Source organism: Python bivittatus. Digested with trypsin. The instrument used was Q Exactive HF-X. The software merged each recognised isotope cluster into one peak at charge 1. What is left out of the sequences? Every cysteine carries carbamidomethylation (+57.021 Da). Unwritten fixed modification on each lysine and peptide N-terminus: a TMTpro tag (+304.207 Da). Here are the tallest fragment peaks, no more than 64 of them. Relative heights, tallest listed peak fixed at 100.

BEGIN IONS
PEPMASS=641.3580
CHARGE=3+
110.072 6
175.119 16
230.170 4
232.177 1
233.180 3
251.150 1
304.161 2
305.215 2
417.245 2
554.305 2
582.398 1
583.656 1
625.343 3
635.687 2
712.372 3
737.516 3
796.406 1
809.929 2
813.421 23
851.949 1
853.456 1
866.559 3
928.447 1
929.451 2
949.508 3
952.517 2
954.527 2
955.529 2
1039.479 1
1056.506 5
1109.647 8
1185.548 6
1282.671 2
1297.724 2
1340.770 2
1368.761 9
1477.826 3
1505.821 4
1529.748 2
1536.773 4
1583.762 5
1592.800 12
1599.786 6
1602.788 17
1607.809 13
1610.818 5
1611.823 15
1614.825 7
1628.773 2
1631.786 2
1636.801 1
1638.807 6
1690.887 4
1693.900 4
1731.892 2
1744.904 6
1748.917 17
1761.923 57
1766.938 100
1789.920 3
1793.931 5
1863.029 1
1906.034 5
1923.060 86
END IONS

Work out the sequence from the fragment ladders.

At charge 3+, a precursor m/z of 641.3580 gives a neutral mass of 1921.052 Da.

Here is the y series, read from the C-terminus and starting from water plus a proton (19.018):
y1 175.119: +156.101 = R
y2 304.161: +129.042 = E
y3 417.245: +113.084 = L/I
y4 554.305: +137.060 = H
y5 625.343: +71.038 = A
y6 712.372: +87.029 = S
y7 813.421: +101.049 = T
y8 928.447: +115.026 = D
y9 1056.506: +128.059 = Q
y10 1185.548: +129.042 = E
Taking the last y ion from MH+ leaves 736.51 = K(+304.21) with the terminal +304.21

b series, N-terminal residue first, counted from a proton (1.007):
b1 737.516: +736.509 = K(+304.21) with the terminal +304.21
b2 866.559: +129.043 = E
b4 1109.647: +243.088 = a gap (could be D + Q, or E + N, or G + W, in either order)
b6 1297.724: +188.077 = a gap (could be G + M, or S + T, in either order)
b7 1368.761: +71.037 = A
b8 1505.821: +137.060 = H
What remains between the final b ion and the whole peptide (MH+, less water)? 398.23 = a stretch of undetermined residues

The match is the peptide KEQDTSAHLER. Its calculated mass is 1921.051 Da. The mass differences alone cannot distinguish L from I.

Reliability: very high
Fragment assignments: {"imm H": 110.072, "y1": 175.119, "y2": 304.161, "intact tag": 305.215, "y3": 417.245, "y4": 554.305, "y5": 625.343, "prec-NH3(3+)": 635.687, "y6": 712.372, "b1": 737.516, "y7": 813.421, "b2": 866.559, "y8": 928.447, "y9-NH3": 1039.479, "y9": 1056.506, "b4": 1109.647, "y10": 1185.548, "b6": 1297.724, "a7": 1340.770, "b7": 1368.761, "a8": 1477.826, "b8": 1505.821}